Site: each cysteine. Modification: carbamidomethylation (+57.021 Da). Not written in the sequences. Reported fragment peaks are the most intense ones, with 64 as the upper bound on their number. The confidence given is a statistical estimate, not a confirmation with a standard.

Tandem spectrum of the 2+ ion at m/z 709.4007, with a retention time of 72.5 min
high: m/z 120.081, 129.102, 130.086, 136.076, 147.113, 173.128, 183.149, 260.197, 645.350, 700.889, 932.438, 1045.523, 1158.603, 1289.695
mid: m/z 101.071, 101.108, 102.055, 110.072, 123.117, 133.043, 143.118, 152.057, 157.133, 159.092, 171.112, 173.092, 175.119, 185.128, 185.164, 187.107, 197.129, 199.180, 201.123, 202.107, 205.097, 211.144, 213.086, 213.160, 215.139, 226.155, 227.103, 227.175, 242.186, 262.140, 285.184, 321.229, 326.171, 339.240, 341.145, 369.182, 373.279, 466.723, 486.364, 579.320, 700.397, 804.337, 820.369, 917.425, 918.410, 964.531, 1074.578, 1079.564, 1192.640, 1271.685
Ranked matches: {"KPLDSFQ[Deamidated]DILLK": "probable, 95%"}
Mods: deamidation on Q7
Precursor error: +0.3 ppm
Intensity explained: 63%
Protein match: Chalcone Isomerase (CHI, D7FP06)
Observed mass: 1416.787 Da
Ions assigned: 129.10 is y1-H2O, 147.11 is y1, 120.08 is immonium F, 260.20 is y2, 130.09 is y1-NH3, 1045.52 is b9, 645.35 is y11++, 932.44 is b8, 183.15 is int. PL-CO, 1289.70 is y11, 700.89 is prec-NH3++, 1158.60 is b10, 700.40 is prec-H2O++, 226.16 is b2, 486.36 is y4, 1079.56 is y9, 373.28 is y3, 211.14 is int. PL, 1192.64 is y10, 321.23 is b3-H2O, 326.17 is int. PLD, 964.53 is y8, 339.24 is b3, 101.11 is a1, 199.18 is int. IL-CO, 466.72 is b8++, 242.19 is y2-H2O, 1271.69 is b11, 227.18 is int. IL

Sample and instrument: The sample under study is from Ectocarpus siliculosus. Sample details: strain: Ec32; material: histones from isolated nuclei; extract: acid-extracted histones, SDS-PAGE gel band, protease digest. Protease for the digest: trypsin. Measured on Q Exactive HF-X (HCD).